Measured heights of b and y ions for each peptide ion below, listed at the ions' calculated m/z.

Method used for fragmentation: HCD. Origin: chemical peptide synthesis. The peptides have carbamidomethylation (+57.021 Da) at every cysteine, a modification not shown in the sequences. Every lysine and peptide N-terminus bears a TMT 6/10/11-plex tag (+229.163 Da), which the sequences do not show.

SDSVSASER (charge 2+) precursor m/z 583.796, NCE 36
175.119	100	y_1
304.162	6	y_2
432.229	56	b_2
519.261	9	b_3
618.330	30	b_4
705.362	34	b_5
735.363	69	y_7
776.399	24	b_6
850.390	7	y_8
863.431	26	b_7
992.473	34	b_8

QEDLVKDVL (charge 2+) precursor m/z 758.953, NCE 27
358.229	12	b_1
487.271	9	b_2
586.358	14	b_6^2
602.298	33	b_3
643.871	100	b_7^2
693.406	58	b_8^2
703.455	9	y_4
715.382	5	b_4
802.524	5	y_5
814.451	7	b_5
915.608	16	y_6
1030.635	4	y_7
1159.677	4	y_8

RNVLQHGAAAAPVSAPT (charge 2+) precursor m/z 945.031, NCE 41
217.118	68	y_2
288.155	5	y_3
386.271	5	b_1
500.314	4	b_2
553.325	86	b_8^2
588.844	100	b_9^2
624.362	78	b_10^2
659.881	34	b_11^2
708.407	5	b_12^2
712.467	7	b_4
840.525	18	b_5
977.584	4	b_6
1176.680	5	b_9
1318.754	7	b_11

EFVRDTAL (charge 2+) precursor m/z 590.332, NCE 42
132.102	28	y_1
203.139	22	y_2
359.213	54	b_1
381.229	27	b_4^2
411.229	6	y_7^2
438.742	55	b_5^2
489.266	17	b_6^2
506.281	100	b_2
524.785	15	b_7^2
575.315	9	y_5
605.350	79	b_3
674.383	9	y_6
821.452	29	y_7

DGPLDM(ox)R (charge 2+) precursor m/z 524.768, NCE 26
175.119	3	y_1
322.154	65	y_2
345.197	13	b_1
402.219	1	b_2
612.355	3	b_4
704.340	9	y_6
727.382	100	b_5
874.418	2	b_6